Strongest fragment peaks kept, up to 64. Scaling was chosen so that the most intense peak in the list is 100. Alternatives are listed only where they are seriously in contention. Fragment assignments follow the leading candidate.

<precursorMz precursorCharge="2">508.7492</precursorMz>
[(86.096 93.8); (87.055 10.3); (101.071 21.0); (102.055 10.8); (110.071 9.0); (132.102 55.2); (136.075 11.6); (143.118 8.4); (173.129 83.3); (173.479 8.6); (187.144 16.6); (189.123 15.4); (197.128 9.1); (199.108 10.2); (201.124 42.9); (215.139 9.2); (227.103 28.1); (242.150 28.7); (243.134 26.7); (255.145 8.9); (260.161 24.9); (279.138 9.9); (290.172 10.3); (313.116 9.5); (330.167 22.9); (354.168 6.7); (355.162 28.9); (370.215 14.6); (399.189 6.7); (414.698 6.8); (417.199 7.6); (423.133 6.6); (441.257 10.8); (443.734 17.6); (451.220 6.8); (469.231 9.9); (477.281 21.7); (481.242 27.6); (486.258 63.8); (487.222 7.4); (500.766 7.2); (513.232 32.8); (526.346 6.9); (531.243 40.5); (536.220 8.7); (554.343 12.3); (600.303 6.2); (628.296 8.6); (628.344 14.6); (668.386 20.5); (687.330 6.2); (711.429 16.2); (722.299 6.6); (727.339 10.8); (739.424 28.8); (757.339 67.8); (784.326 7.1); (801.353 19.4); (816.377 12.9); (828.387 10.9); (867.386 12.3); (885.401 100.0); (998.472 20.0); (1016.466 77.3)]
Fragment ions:
mz,ion
86.10,imm. L/I
87.06,imm. N
101.07,imm. Q
102.06,imm. E
132.10,y1
173.13,a2
199.11,int. PE-CO
201.12,b2
227.10,int. PE
242.15,y2-H2O
243.13,y2-NH3
260.16,y2
330.17,b3
355.16,int. PEQ
399.19,b4-H2O
417.20,b4
469.23,y4-NH3
486.26,y4
513.23,b5-H2O
531.24,b5
600.30,y5
628.30,b6
687.33,y6
757.34,b7
816.38,y7
867.39,b8-H2O
885.40,b8
Likeliest peptide: SLESNPEQL, probability 0.99
Error: +1.6 ppm
Bond coverage: 7 of 8
Protein match: Helicase MOV-10 (MOV10, Q9HCE1)
Protein's organism: Homo sapiens
Neutral mass: 1015.484 Da
Order not fixed by the main ion series: S1-L2

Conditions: Sampled organism(s): Homo sapiens. Sample details: run type: fraction series; strain: SK-N-MC expressing HLA-A*02:01; material: cells; health: Ewing sarcoma; treatment: untreated; extract: HLA class I peptides (bb7.2 immunoprecipitation); fraction: 4. Enzyme field: none; sample not digested. The spectra were recorded on Orbitrap Fusion.